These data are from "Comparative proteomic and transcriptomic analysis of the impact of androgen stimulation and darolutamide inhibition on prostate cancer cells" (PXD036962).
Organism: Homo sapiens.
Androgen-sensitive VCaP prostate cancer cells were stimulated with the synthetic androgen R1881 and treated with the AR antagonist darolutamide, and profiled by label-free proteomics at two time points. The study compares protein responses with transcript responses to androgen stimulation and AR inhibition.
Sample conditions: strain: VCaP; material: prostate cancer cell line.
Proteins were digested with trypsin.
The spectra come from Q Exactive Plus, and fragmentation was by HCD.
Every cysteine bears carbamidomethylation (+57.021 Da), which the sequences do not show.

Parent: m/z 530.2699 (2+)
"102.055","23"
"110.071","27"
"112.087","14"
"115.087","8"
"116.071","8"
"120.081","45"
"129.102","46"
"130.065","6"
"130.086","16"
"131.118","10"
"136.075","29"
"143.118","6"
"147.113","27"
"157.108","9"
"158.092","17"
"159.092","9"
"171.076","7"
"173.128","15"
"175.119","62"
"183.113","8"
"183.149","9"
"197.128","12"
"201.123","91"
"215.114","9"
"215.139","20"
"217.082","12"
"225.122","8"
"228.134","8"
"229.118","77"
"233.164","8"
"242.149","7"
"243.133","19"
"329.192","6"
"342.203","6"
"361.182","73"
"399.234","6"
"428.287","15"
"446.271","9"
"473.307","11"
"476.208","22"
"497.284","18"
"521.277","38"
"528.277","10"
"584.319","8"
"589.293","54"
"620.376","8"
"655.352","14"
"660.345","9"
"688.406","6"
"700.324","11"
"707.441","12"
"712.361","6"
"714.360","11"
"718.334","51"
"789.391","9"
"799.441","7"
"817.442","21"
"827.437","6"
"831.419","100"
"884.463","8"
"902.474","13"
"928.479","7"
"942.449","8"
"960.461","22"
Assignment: VELELDGER
ID confidence: 99%
Modified residues: none; Chemical formula: C44H74N12O18; Precursor mass error: +0.8 ppm; Precursor neutral mass: 1058.525 Da; Stretches of unproven order: G7-E8
Peak identities: 102.055 (immonium E) | 112.087 (immonium R-NH3) | 157.108 (y1-H2O) | 158.092 (y1-NH3) | 175.119 (y1) | 201.123 (a2) | 215.139 (internal-EL-CO) | 225.122 (internal-EL-H2O) | 229.118 (b2) | 243.133 (internal-EL) | 342.203 (b3) | 361.182 (y3) | 476.208 (y4) | 589.293 (y5) | 700.324 (y6-H2O) | 718.334 (y6) | 831.419 (y7) | 942.449 (y8-H2O) | 960.461 (y8)
Apparently also in the isolation window: RLEEWLGR [z=2] - 399.234 (b3) | 528.277 (b4) | 660.345 (y5) | 714.360 (b5) | 789.391 (y6) | 827.437 (b6) | 884.463 (b7) | 902.474 (y7)